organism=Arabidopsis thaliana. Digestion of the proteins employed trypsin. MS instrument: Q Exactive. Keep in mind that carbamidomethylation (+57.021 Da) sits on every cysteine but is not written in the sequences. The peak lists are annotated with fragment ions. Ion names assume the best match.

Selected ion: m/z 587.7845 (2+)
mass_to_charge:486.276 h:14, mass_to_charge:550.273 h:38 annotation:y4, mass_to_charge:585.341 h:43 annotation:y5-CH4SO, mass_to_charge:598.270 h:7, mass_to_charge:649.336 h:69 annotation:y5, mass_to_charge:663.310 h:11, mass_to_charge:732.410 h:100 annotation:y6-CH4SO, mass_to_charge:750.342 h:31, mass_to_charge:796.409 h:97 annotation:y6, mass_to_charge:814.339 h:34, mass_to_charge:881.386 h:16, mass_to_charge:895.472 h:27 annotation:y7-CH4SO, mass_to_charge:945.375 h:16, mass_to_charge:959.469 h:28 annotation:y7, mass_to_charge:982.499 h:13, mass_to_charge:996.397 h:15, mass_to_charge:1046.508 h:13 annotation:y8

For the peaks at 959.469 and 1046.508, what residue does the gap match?
A difference of 87.039 is observed; it matches serine (S), residue mass 87.032.

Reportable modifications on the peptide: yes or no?
Yes, modified as follows: oxidation on M7.

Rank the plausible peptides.
GASYFVM(ox)DLR (very high)

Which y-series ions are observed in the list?
y4, y5, y6, y7 and y8.

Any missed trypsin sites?
Zero.